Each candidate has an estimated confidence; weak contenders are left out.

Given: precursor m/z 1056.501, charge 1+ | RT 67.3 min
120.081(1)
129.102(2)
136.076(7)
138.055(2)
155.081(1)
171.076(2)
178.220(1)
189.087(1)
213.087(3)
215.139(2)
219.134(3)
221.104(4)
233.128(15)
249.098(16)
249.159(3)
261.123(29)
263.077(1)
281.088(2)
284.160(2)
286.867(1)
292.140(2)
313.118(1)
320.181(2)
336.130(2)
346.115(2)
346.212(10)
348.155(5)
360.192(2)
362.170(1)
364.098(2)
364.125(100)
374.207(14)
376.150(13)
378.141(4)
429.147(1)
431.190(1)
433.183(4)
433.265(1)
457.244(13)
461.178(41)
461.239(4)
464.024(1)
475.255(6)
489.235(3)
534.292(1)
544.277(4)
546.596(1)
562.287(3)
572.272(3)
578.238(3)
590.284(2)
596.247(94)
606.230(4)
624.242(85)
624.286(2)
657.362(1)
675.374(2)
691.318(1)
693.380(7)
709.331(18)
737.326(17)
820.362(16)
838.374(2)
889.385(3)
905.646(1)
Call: (-17.03)-QHDPYITSI [99%]
Mods: cyclisation to pyroglutamate on the N-terminus | Molecular formula: C48H69N11O16 | Share of listed intensity explained: 85% | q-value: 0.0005 | Stretches of unproven order: Q1-H2, S8-I9
Labelled peaks:
  136.08 imm. Y
  171.08 internal TS-18
  189.09 internal TS
  213.09 internal DP
  215.14 internal IT
  219.13 y2
  221.10 a2
  233.13 internal PY-28
  249.10 b2
  261.12 internal PY
  320.18 y3
  336.13 a3
  364.13 b3
  374.21 internal PYI
  376.15 internal DPY
  433.18 a4
  433.27 y4
  461.18 b4
  475.26 internal PYIT
  489.24 internal DPYI
  562.29 internal PYITS
  596.25 a5
  606.23 b5-18
  624.24 b5
  675.37 y6-18
  693.38 y6
  709.33 a6
  737.33 b6
  820.36 b7-18
  838.37 b7

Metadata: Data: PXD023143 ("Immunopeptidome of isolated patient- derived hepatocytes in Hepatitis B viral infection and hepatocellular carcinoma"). Origin (species): Homo sapiens. Experimental condition: extract: HLA-I bound peptides (immunoprecipitation). No protease was used to prepare these peptides. Measured on Orbitrap Fusion Lumos (HCD).